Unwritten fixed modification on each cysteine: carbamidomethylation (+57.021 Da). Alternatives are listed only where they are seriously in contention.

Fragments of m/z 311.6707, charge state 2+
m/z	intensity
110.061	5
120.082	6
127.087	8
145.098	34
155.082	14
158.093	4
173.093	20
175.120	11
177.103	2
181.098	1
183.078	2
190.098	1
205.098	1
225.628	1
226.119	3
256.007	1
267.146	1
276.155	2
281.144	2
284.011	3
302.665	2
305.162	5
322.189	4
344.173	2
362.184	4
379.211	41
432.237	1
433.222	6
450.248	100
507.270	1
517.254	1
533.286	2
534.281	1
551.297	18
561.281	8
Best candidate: ATAGFR
ID confidence: near certain, 99%
Modified residues: none | Elemental formula: C27H43N9O8 | Calculated monoisotopic mass: 621.3235 Da | Error: +5.4 ppm | Intensity explained: 89% | Backbone bonds with an ion: 5 of 5 | Taxon: Homo sapiens | Order taken from the database: none
Fragment matches: y4 450.248, y3 379.211, a2 145.098, b2 173.093, y5 551.297, b2-H2O 155.082, y1 175.120, y4-NH3 433.222, F immonium 120.082, y2-NH3 305.162, y2 322.189, y3-NH3 362.184, y1-NH3 158.093, b3-H2O 226.119, y5-H2O 533.286, y5++ 276.155, precursor-H2O++ 302.665, int. GF-CO 177.103, y4-H2O 432.237, y4++ 225.628, y5-H2O++ 267.146, int. GF 205.098

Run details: The sample material stems from Homo sapiens. Proteolytic enzyme: trypsin. Precursor fragmentation: HCD.